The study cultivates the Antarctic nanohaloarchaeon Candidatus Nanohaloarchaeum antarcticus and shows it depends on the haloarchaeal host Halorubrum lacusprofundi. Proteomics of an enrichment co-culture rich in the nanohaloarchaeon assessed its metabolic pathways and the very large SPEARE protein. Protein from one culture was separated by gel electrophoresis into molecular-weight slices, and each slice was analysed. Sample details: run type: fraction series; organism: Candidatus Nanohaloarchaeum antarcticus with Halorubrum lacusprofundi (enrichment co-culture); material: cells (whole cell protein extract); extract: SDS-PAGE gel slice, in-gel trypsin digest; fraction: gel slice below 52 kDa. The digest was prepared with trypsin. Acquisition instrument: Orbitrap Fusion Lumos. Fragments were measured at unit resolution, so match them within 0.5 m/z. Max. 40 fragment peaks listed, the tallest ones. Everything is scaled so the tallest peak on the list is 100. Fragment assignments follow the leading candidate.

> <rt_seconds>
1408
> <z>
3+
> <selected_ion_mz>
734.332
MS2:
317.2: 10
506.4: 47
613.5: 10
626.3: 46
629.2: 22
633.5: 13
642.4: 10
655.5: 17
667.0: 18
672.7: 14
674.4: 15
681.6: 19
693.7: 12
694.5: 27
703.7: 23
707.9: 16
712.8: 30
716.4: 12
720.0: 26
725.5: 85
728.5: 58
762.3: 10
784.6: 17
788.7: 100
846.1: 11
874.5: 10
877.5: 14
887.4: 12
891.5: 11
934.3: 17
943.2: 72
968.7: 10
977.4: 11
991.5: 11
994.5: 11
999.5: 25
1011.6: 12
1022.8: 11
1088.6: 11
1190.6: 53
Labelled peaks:
mz,ion
633.5,y5+
762.3,y6+ +E
891.5,y7+ +E
1190.6,y10+ +PTT
788.7,y13++ +NRD
846.1,y14++ +D
943.2,y16++ +PP
629.2,y16+++
626.3,b5+
1011.6,b8+ +NRD
506.4,b8++
874.5,y7-NH3+
994.5,b8-NH3+
317.2,b2+ or y2-H2O+
934.3,b16++ or y16-H2O++
728.5,prec-H2O+++
Candidate: C(cam)RPPDNRDPTTEELANC(cam)R - probable, 90%
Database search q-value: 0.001
Residues whose order the peaks leave open: C1-R2, N6-D8, P9-T11, L14-R18